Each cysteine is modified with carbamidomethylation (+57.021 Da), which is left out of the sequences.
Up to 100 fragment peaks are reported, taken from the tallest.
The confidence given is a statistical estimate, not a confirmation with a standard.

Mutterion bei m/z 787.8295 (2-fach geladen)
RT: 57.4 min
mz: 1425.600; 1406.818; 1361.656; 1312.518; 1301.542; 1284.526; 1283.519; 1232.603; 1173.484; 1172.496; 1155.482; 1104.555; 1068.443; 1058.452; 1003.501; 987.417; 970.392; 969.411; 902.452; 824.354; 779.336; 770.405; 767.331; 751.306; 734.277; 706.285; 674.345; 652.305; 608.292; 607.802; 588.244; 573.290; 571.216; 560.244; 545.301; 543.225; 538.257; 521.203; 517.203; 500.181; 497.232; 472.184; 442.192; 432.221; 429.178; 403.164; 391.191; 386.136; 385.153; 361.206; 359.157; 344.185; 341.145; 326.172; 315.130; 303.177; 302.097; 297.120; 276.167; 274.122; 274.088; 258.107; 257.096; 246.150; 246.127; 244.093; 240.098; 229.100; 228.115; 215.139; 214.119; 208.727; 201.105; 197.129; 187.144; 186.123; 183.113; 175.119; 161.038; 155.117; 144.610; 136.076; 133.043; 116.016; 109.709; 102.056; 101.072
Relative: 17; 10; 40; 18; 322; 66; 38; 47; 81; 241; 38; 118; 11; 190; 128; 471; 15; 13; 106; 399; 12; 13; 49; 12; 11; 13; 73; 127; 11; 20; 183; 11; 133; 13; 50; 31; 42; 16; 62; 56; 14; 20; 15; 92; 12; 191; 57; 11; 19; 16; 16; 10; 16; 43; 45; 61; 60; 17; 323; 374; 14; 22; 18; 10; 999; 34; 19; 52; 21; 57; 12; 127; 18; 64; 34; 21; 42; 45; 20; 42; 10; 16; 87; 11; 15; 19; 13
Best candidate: CIENAYGDNFDTR - 0.99
Share of listed intensity explained: 70%
Protein's organism: Liquorilactobacillus hordei
Observed mass: 1573.644 Da
Explained peaks:
175.12,y(1)
276.17,y(2)
391.19,y(3)
538.26,y(4)
652.31,y(5)
767.33,y(6)
824.35,y(7)
987.42,y(8)
1058.45,y(9)
1172.50,y(10)
1301.54,y(11)
274.12,b(2)
403.16,b(3)
517.20,b(4)
588.24,b(5)
751.31,b(6)
969.41,y(8)-H2O
970.39,y(8)-NH3
1283.52,y(11)-H2O
385.15,b(3)-H2O
500.18,b(4)-NH3
571.22,b(5)-NH3
734.28,b(6)-NH3
133.04,a(1)
246.13,a(2)
244.09,internal EN
297.12,internal ENA-H2O
315.13,internal ENA
102.06,E immonium
136.08,Y immonium
Further peaks fit a co-eluting peptide: LTEQTTDLEIEQR [z=2] - b(2) 215.14, y(2) 303.18, y(3) 432.22, y(4) 545.30, b(5) 573.29, y(5) 674.35, y(7) 902.45, y(8) 1003.50, y(9) 1104.56, y(10) 1232.60, y(11) 1361.66

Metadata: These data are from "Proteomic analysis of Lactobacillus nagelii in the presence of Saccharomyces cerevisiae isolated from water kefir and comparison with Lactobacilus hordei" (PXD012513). Conditions of this sample: organism: Liquorilactobacillus hordei; strain: TMW 1.1822; material: whole culture cells; treatment: none (single culture); time: 10 hour; medium: water kefir medium. Peptides were produced with trypsin as the protease. Instrument: Q Exactive HF, HCD.